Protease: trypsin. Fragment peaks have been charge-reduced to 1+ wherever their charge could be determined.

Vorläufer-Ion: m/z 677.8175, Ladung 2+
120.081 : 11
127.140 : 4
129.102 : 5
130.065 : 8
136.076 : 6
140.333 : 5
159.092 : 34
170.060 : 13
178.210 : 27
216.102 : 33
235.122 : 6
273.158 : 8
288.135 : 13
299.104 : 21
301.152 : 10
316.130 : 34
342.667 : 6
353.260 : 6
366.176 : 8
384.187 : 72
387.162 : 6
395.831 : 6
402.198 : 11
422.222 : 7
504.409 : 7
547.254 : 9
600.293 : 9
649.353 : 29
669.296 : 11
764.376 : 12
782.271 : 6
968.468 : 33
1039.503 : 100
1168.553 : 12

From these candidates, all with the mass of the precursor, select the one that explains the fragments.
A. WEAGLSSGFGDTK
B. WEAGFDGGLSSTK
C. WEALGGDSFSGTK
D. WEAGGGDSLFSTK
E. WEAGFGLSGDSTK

B, i.e. WEAGFDGGLSSTK.

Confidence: very strong
Fragment matches:
F immonium: 120.081
y1-H2O: 129.102
W immonium: 159.092
a2: 288.135
b2: 316.130
b3: 387.162
y4: 422.222
y7: 649.353
p-NH3²⁺: 669.296
y8: 764.376
y10: 968.468
y11: 1039.503
y12: 1168.553